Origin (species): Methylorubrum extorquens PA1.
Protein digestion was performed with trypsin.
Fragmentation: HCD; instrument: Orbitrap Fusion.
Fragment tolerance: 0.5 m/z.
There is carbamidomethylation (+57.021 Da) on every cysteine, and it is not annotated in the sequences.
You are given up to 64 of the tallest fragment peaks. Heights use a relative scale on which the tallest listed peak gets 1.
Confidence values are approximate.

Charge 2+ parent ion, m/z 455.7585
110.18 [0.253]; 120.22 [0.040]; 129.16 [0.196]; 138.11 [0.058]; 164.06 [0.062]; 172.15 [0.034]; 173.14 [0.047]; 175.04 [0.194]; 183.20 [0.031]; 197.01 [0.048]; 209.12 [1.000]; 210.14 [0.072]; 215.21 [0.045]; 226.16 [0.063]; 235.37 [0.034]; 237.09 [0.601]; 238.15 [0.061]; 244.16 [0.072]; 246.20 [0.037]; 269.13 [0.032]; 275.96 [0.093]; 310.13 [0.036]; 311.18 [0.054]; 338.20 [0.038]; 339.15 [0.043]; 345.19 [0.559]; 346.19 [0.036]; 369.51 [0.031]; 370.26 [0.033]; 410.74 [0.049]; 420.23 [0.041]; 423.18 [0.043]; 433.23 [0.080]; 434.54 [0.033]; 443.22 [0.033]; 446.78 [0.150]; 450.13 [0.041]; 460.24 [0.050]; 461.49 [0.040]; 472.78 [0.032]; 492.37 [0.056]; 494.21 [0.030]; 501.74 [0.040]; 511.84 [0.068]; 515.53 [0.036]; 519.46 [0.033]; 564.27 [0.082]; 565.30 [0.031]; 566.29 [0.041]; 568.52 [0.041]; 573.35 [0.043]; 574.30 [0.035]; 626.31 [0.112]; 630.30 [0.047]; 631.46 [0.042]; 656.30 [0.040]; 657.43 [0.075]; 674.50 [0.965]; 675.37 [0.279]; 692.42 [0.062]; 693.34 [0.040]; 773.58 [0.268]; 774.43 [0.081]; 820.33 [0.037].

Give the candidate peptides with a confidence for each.
HVTLDGLR
Chance of being right: 99%

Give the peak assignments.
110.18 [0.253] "unassigned"; 120.22 [0.040] "unassigned"; 129.16 [0.196] "unassigned"; 138.11 [0.058] "unassigned"; 164.06 [0.062] "unassigned"; 172.15 [0.034] "unassigned"; 173.14 [0.047] "unassigned"; 175.04 [0.194] "y1"; 183.20 [0.031] "unassigned"; 197.01 [0.048] "unassigned"; 209.12 [1.000] "a2"; 210.14 [0.072] "unassigned"; 215.21 [0.045] "unassigned"; 226.16 [0.063] "unassigned"; 235.37 [0.034] "unassigned"; 237.09 [0.601] "b2"; 238.15 [0.061] "unassigned"; 244.16 [0.072] "unassigned"; 246.20 [0.037] "unassigned"; 269.13 [0.032] "unassigned"; 275.96 [0.093] "unassigned"; 310.13 [0.036] "a3"; 311.18 [0.054] "unassigned"; 338.20 [0.038] "b3"; 339.15 [0.043] "unassigned"; 345.19 [0.559] "y3"; 346.19 [0.036] "unassigned"; 369.51 [0.031] "unassigned"; 370.26 [0.033] "unassigned"; 410.74 [0.049] "unassigned"; 420.23 [0.041] "unassigned"; 423.18 [0.043] "unassigned"; 433.23 [0.080] "b4-H2O"; 434.54 [0.033] "unassigned"; 443.22 [0.033] "y4-NH3"; 446.78 [0.150] "prec-H2O 2+"; 450.13 [0.041] "unassigned"; 460.24 [0.050] "y4"; 461.49 [0.040] "unassigned"; 472.78 [0.032] "unassigned"; 492.37 [0.056] "unassigned"; 494.21 [0.030] "unassigned"; 501.74 [0.040] "unassigned"; 511.84 [0.068] "unassigned"; 515.53 [0.036] "unassigned"; 519.46 [0.033] "unassigned"; 564.27 [0.082] "unassigned"; 565.30 [0.031] "unassigned"; 566.29 [0.041] "b5"; 568.52 [0.041] "unassigned"; 573.35 [0.043] "y5"; 574.30 [0.035] "unassigned"; 626.31 [0.112] "unassigned"; 630.30 [0.047] "unassigned"; 631.46 [0.042] "unassigned"; 656.30 [0.040] "y6-H2O"; 657.43 [0.075] "unassigned"; 674.50 [0.965] "y6"; 675.37 [0.279] "y6 13C"; 692.42 [0.062] "unassigned"; 693.34 [0.040] "unassigned"; 773.58 [0.268] "y7"; 774.43 [0.081] "y7 13C"; 820.33 [0.037] "unassigned".